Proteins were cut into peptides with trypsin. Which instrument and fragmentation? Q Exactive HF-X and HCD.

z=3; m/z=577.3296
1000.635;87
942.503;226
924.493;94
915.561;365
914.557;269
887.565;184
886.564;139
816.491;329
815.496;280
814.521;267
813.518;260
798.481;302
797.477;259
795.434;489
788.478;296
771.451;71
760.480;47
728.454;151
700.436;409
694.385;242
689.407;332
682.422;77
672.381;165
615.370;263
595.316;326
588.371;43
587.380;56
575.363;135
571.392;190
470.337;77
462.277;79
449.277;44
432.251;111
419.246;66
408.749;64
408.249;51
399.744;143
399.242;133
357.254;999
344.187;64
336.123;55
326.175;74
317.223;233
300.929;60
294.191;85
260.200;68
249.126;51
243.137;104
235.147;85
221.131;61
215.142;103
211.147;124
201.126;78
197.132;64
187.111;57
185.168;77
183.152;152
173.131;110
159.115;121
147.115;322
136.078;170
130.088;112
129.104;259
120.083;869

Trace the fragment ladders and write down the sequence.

Precursor: m/z 577.3296; charge: 3+; neutral mass: 1728.967 Da.

The y ions, taken from the C-terminus, build up from water plus a proton (19.018):
y1 147.115: +128.097 = K
y2 260.200: +113.085 = L/I
y3 317.223: +57.023 = G
y4 432.251: +115.028 = D
y5 595.316: +163.065 = Y
y6 694.385: +99.069 = V
y7 795.434: +101.049 = T
y8 942.503: +147.069 = F
Final y -> MH+: 787.47 = a gap of unknown composition

Start at 1.007 (a proton) and follow the b series from the N-terminus:
b ion 462.277: +461.270 = a gap of unknown composition
b ion 575.363: +113.086 = L/I
b ion 689.407: +114.044 = N
b ion 788.478: +99.071 = V

Combined: (461.270 Da)LNVFTVYDGLK. These steps give only the mass of each gap. Mass does not tell L from I, so L stands for either.

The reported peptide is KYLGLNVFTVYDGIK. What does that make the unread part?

KYLG accounts for the 461.270 gap (calc. 461.264).
Its calculated mass is 1728.945 Da, and the precursor gives 1728.967.

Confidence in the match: firm
Annotated peaks:
120.083 → immonium F
129.104 → y(1)-18
130.088 → y(1)-17
136.078 → immonium Y
147.115 → y(1)
159.115 → y(3)(2+)
260.200 → y(2)
317.223 → y(3)
336.123 → internal-YDG
432.251 → y(4)
462.277 → b(4)
575.363 → b(5)
595.316 → y(5)
672.381 → b(6)-17
689.407 → b(6)
694.385 → y(6)
760.480 → a(7)
771.451 → b(7)-17
788.478 → b(7)
795.434 → y(7)
924.493 → y(8)-18
942.503 → y(8)